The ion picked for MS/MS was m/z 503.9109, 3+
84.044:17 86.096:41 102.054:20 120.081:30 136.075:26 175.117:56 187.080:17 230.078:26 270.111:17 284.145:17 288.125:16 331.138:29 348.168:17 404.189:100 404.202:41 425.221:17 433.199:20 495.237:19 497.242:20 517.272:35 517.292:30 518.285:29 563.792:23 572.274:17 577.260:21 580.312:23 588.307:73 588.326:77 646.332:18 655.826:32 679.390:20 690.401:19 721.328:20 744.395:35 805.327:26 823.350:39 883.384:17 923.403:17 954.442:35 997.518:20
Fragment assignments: 404.189 y4, 588.307 y6, 175.117 y1, 86.096 Imm-L/I, 823.350 b8, 517.272 y5, 744.395 y8, 136.075 Imm-Y, 230.078 int(GGD), 805.327 b8-H2O, 102.054 Imm-E, 84.044 Imm-E-H2O
Candidate peptides: {"TTDGVYEGVAIGGDR": 0.90}
Modifications: none
Calculated mass: 1508.7107 Da
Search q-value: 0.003
Protein: ATP-citrate synthase (ACLY, P53396)
Residues whose order the peaks leave open: T1-E7, G12-D14

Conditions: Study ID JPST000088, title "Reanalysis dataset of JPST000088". Sampled organism(s): Homo sapiens. The digestion used trypsin. The measurements were made on TripleTOF 5600.